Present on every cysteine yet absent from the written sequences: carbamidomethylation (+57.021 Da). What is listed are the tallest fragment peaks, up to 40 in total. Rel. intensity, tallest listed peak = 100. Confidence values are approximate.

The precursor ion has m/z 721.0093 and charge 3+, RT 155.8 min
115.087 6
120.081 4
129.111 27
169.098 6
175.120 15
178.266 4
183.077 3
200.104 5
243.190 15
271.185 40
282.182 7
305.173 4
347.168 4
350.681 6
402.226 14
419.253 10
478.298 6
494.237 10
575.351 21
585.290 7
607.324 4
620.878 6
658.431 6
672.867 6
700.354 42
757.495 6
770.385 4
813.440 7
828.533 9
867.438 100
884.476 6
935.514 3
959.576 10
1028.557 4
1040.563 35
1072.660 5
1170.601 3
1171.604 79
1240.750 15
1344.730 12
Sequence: TSDPAIFAAGDCAALPWQGGR, 90%
PTMs: only the fixed ones
Theoretical neutral mass: 2160.0058 Da
Precursor error: +0.1 ppm
Explained intensity: 17%
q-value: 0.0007
Protein: Probable ferredoxin reductase protein (RHE_CH01347, Q2KAI5)
Species: Rhizobium etli
Order not fixed by the main ion series: T1-I6, F7-A13, P16-G20
Ions assigned: 120.081 = imm. F, 175.120 = y1, 200.104 = int AAG, 282.182 = int PAI, 350.681 = y6^2, 585.290 = b6, 700.354 = y6, 813.440 = y7, 884.476 = y8

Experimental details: Source organism: Rhizobium etli CFN 42. Conditions of this sample: strain: CFN42; material: free-living cells; setting: free-living culture; time: 6 h growth; medium: minimal medium with ammonium chloride and succinate. The peptides result from digestion with trypsin. Instrument and fragmentation method: LTQ, HCD.